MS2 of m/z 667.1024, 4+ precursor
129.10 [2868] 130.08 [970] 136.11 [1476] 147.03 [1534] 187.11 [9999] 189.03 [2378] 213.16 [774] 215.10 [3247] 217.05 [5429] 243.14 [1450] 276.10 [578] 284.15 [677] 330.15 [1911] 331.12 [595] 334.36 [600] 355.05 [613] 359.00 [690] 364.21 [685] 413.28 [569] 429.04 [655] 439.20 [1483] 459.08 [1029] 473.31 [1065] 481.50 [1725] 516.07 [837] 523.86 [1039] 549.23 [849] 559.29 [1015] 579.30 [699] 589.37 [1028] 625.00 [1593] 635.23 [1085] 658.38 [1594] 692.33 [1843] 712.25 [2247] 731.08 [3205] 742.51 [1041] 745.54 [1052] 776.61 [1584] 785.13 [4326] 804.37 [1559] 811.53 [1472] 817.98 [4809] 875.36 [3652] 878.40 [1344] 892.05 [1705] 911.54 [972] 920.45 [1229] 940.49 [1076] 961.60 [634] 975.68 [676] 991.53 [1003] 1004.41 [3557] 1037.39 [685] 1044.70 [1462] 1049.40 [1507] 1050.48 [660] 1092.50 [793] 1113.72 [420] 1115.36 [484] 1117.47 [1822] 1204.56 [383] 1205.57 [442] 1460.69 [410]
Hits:
1) TIIIHHETIFPDAKELDGPVYEK | 0.99
PTMs: none
Chemical formula: C123H189N29O37
Calculated monoisotopic mass: 2664.3799 Da
Error: +0.2 ppm
Protein: SLIT-ROBO Rho GTPase-activating protein 1 (Srgap1, Q91Z69)
Residues: 662-684
Taxon: Mus musculus
Observed mass: 2664.380 Da
What each peak is:
147.03  y1
276.10  y2
439.20  y3
635.23  y5
692.33  y6
920.45  y8
1049.40  y9
589.37  y10++
625.00  y11++
1460.69  y13
731.08  y13++
804.37  y14++
911.54  y16++
1044.70  y18++
742.51  y19+++
817.98  y21+++
215.10  b2
1205.57  b10
129.10  y1-H2O
187.11  a2
413.28  a4
473.31  b8++ or b12+++
136.11  immonium Y
1050.48  y9 isotope

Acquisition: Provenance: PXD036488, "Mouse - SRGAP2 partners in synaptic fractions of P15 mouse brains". This sample is of Mus musculus origin. The sample: strain: Swiss; material: brain synaptic membrane fraction; time: postnatal day 15; extract: co-immunoprecipitation, on-bead tryptic digest. Peptides were generated by digestion with trypsin. Instrument and fragmentation method: Orbitrap Fusion, HCD. Fragment tolerance: 0.5 m/z.